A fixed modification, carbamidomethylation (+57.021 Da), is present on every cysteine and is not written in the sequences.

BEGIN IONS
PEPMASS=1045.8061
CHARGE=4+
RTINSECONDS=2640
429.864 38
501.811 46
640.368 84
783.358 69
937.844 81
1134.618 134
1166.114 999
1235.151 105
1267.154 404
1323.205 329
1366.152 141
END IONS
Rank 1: GNILELGPENASQVILSNPVLNEGALEELM[Oxidation]KDQYLKPK
Confidence: 60%
Next best: something unlisted 40%
Peaks accounted for: 1166.114: y20++, 1323.205: y23++, 640.368: b6

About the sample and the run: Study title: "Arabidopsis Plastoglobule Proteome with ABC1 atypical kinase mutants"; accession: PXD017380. The origin of the sample is Arabidopsis thaliana. Conditions of this sample: strain: Col-0; time: 2.5 weeks growth; medium: soil, 16 hour photoperiod. Cleaved with trypsin. Acquisition was done on Q Exactive.